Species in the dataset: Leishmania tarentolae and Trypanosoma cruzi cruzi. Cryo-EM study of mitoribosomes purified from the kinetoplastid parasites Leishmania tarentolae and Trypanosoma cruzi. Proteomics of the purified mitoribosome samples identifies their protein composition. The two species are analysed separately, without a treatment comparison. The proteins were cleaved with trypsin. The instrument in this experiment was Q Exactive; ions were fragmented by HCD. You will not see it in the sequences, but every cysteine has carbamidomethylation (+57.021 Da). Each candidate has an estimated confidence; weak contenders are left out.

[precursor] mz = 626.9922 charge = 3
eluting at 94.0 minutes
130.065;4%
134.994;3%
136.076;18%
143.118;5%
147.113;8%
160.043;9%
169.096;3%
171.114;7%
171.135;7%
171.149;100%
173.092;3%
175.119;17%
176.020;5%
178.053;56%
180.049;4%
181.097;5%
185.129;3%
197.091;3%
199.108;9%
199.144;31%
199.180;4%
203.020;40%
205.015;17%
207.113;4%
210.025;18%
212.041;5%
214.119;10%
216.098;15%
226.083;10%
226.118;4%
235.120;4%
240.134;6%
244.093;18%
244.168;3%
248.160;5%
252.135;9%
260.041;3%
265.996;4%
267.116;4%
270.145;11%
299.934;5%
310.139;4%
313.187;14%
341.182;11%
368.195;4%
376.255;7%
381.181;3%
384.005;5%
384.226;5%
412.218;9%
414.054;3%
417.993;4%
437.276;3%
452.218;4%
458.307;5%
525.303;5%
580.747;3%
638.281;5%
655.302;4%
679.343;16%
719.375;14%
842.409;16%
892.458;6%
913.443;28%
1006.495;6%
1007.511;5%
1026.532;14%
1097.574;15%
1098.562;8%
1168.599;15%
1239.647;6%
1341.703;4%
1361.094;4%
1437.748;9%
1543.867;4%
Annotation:
y1	147.113
y2	248.160
y3	376.255
y6	679.343
y7	842.409
y8	913.443
y9	1026.532
y10	1097.574
y11	1168.599
y12	1239.647
y14	1437.748
y14++	719.375
b2	199.144
b3	313.187
a2	171.149
internal PT-CO	171.114
internal TA	173.092
internal PT-H2O	181.097
internal AL	185.129
internal PT	199.108
internal VN	214.119
internal NE-CO	216.098
internal NE-H2O	226.083
internal NE	244.093
internal PTA-H2O	252.135
internal PTA	270.145
internal PTAA	341.182
internal PTAAA	412.218
internal PTAAAL	525.303
Imm-Y	136.076
Candidate peptides:
#1 VVNEPTAAALAYGMDKTK (very strong)
Mods: none
Calculated monoisotopic mass: 1877.9557 Da
Precursor error: -0.5 ppm
Intensity explained: 57%
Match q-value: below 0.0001
Residues the ladder does not order: P5-T6, G13-D15